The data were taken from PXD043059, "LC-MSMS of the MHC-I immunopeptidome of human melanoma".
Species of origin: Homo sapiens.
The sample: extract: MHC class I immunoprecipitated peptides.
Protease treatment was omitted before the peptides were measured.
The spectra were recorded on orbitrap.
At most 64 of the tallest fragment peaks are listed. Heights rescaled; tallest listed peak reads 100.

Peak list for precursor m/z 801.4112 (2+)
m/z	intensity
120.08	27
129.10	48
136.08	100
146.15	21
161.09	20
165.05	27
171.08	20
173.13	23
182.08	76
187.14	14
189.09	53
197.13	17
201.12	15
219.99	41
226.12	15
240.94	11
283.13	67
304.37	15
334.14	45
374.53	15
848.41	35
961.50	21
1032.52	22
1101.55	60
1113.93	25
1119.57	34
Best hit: KLQSFEDLASISTY, good, 90%
Elemental formula: C72H112N16O25
Monoisotopic mass: 1600.7985 Da
Precursor error: +5.9 ppm
Bonds covered: 6 of 13
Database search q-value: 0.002
Organism: Homo sapiens
Order taken from the database: K1-D7, I11-S12
Assigned peaks: 120.08 imm F; 136.08 imm Y; 161.09 internal ST-CO; 171.08 internal ST-H2O; 173.13 internal SI-CO; 182.08 y1; 189.09 internal ST; 201.12 internal SI; 283.13 y2; 848.41 b7; 961.50 b8; 1032.52 b9; 1101.55 b10-H2O; 1119.57 b10